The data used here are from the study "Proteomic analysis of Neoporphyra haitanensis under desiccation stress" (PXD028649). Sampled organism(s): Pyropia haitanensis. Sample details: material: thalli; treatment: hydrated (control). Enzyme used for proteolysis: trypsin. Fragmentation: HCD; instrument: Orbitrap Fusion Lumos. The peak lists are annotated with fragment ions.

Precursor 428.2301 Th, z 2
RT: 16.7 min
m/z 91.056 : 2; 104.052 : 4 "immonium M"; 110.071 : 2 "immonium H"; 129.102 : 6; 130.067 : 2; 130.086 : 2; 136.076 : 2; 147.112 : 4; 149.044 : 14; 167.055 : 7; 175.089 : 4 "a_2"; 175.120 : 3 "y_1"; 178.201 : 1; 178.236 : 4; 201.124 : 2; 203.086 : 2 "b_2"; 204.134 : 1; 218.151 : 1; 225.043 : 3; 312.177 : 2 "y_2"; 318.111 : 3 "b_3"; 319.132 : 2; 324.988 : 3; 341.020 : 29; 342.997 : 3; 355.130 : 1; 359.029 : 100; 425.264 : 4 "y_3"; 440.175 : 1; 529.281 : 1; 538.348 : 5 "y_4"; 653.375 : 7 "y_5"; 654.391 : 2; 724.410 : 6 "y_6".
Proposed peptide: MADILHR
Reliability: 0.99
Not ruled out: n/a
Modified residues: none; Formula: C36H62N12O10S; Matched intensity: 18%; Bond coverage: 6 of 6; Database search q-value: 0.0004; Measured neutral mass: 854.446 Da; Order taken from the database: none